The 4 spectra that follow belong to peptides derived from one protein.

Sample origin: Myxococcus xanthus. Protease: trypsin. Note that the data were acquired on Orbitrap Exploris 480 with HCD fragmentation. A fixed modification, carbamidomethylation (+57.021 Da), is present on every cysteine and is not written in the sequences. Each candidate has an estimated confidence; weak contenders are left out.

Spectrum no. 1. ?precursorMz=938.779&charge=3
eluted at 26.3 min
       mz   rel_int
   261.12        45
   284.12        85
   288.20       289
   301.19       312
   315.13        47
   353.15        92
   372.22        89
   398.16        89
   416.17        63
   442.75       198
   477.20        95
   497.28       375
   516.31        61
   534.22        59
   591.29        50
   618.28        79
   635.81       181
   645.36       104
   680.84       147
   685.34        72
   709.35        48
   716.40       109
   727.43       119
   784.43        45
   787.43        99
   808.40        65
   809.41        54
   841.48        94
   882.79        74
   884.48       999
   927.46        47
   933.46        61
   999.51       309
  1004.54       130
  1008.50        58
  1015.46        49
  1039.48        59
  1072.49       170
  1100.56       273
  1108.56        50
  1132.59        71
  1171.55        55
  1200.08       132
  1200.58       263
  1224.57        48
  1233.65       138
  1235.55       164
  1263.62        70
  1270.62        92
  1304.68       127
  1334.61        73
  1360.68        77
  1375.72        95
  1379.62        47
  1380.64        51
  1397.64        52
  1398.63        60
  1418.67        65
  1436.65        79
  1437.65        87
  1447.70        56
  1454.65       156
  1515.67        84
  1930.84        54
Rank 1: ETANPPVHVYDSSGPYTDPAAELDLR [very strong]
Ions assigned:
mz,ion
884.48,y8
999.51,y9
288.20,y2
1100.56,y10
1200.58,y22^2 13C
442.75,y8^2
1454.65,b14
680.84,y12^2
1200.08,y22^2
716.40,y6
645.36,y5
787.43,y7
477.20,internal PYTD
398.16,b4-H2O
1437.65,b14-H2O 13C
284.12,b3-H2O
1436.65,b14-H2O
1360.68,y12
1263.62,y11
416.17,b4
516.31,y4
1930.84,b18
1397.64,b13
709.35,b7
1379.62,b13-H2O
261.12,internal PY
Apparently also in the isolation window: VIQTDNLEASQAVLVYGQM[Oxidation]NEPPGAR/3 at m/z 939.47, with y5 497.28, y9 1015.46, y10 1072.49, y11 1235.55, y12 1334.61, y13 1447.70

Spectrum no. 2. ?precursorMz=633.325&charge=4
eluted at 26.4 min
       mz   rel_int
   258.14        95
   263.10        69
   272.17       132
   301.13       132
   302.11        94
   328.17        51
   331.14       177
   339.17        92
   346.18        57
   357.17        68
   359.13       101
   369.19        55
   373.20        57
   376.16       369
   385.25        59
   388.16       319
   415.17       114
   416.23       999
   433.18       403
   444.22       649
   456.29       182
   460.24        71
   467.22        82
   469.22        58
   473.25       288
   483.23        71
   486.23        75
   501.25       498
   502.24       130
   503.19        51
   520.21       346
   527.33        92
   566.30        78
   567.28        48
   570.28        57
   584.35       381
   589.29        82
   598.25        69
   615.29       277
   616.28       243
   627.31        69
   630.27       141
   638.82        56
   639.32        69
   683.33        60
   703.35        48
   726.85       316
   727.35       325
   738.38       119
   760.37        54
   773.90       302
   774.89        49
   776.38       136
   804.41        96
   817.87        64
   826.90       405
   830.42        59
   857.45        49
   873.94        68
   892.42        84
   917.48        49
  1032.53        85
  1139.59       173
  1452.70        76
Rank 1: ENLQVEASLAAQHPGQSWGAAIPR [very strong]
Ions assigned:
mz,ion
584.35,y6
773.90,y15^2
456.29,y4
1139.59,y11
272.17,y2
738.38,y14^2
339.17,b3-H2O
527.33,y5
467.22,b4-H2O
566.30,b5-H2O
639.32,y12^2 13C
357.17,b3
873.94,y17^2
830.42,y16^2
385.25,y3
638.82,y12^2
857.45,y8
567.28,b5-NH3

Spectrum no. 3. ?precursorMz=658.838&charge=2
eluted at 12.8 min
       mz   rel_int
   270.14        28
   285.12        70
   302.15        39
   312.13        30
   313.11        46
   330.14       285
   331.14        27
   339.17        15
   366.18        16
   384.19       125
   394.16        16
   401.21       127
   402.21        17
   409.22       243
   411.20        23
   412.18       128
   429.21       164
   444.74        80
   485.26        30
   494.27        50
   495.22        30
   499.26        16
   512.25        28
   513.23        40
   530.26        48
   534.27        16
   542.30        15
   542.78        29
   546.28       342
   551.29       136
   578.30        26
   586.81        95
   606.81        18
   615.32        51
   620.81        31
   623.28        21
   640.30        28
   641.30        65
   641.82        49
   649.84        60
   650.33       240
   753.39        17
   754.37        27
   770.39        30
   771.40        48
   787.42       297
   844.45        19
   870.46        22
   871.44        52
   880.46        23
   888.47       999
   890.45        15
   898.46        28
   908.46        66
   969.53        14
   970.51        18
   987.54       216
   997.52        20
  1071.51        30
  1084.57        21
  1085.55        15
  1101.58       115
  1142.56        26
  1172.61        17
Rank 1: SGANVTQLHYAR [very strong]
Ions assigned:
mz,ion
888.47,y7
546.28,y4
787.42,y6
330.14,b4
409.22,y3
650.33,parent-NH3^2
987.54,y8
429.21,b5
551.29,y9^2
412.18,b5-NH3
401.21,a5
1101.58,y9
586.81,y10^2
444.74,y7^2
908.46,b9
649.84,parent-H2O^2
871.44,y7-NH3
615.32,y11^2
494.27,y8^2
771.40,b8
530.26,b6
313.11,b4-NH3
513.23,b6-NH3
302.15,a4
770.39,y6-NH3
312.13,b4-H2O
485.26,y8-H2O^2
542.78,y9-NH3^2
512.25,b6-H2O
754.37,b8-NH3
1142.56,b11
578.30,y10-NH3^2
411.20,b5-H2O
880.46,a9
870.46,y7-H2O
970.51,y8-NH3
606.81,y11-NH3^2
1172.61,y10
753.39,b8-H2O
890.45,b9-H2O
969.53,y8-H2O

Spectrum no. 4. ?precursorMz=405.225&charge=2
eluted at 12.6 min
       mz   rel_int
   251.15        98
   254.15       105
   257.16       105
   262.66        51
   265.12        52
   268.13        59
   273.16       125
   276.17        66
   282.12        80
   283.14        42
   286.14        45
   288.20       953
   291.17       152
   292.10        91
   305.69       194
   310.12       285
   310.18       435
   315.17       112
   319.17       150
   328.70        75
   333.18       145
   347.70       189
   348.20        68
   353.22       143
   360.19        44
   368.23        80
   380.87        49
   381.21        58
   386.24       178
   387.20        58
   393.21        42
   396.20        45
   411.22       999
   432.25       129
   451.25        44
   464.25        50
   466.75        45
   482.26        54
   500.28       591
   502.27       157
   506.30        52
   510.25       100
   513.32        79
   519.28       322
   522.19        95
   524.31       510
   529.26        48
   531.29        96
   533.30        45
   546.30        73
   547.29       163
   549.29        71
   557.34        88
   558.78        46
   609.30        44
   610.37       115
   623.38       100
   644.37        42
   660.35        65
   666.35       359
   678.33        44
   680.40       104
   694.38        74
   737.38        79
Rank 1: EGVITYK [very strong]
Ions assigned:
mz,ion
411.22,y3
524.31,y4
310.18,y2
680.40,y6
623.38,y5
268.13,b3-H2O
482.26,b5-H2O
506.30,y4-H2O
262.66,y4^2
286.14,b3
393.21,y3-H2O

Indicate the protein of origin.
Phosphomethylpyrimidine synthase (thiC, Q1D4L3).

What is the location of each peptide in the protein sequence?
ETANPPVHVYDSSGPYTDPAAELDLR (61-86), SGANVTQLHYAR (139-150), ENLQVEASLAAQHPGQSWGAAIPR (165-188), EGVITYK (504-510).

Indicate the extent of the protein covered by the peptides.
Coverage: 69 of 624 residues, 11%.